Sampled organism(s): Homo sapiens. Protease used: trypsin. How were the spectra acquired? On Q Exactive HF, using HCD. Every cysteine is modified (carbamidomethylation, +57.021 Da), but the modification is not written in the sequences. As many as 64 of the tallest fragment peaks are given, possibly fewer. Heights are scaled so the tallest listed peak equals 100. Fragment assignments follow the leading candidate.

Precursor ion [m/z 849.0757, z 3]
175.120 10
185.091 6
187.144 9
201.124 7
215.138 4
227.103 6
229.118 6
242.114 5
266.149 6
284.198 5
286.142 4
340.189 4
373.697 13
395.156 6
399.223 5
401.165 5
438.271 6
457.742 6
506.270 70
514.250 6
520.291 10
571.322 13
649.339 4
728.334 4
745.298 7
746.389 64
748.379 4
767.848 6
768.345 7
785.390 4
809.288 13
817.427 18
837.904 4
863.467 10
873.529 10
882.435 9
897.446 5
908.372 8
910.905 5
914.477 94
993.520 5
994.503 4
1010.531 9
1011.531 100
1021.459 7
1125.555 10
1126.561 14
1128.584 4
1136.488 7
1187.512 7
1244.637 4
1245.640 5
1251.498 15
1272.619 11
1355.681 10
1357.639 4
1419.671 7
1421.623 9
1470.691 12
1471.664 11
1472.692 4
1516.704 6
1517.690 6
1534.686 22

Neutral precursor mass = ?
2544.205 Da, i.e. (m/z − 1.00728) × 3.

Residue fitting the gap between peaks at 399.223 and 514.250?
Observed 115.027, residue mass 115.027, matched to aspartate (D).

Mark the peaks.
175.120 (y1), 520.291 (y4), 649.339 (y5), 746.389 (y6), 373.697 (y6++), 817.427 (y7), 914.477 (y8), 457.742 (y8++), 1011.531 (y9), 506.270 (y9++), 1126.561 (y10), 768.345 (y13++), 284.198 (b3), 399.223 (b4), 514.250 (b5), 863.467 (b8), 1010.531 (b9), 1125.555 (b10), 1272.619 (b11), 1419.671 (b12), 1534.686 (b13), 767.848 (b13++), 897.446 (y8-NH3), 993.520 (y9-H2O), 994.503 (y9-NH3), 1517.690 (y13-H2O), 1470.691 (b13-CH4SO), 1516.704 (b13-H2O), 1244.637 (a11), 187.144 (internal TL-CO), 201.124 (internal ID-CO), 215.138 (internal TL), 227.103 (internal PE), 229.118 (internal ID), 266.149 (internal PPA), 286.142 (internal GID), 401.165 (internal GIDD), 1245.640 (a11 isotope)

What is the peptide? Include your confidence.
LGIDDLVHFDFM[+15.9949]DPPAPETLMR (prob. 0.99)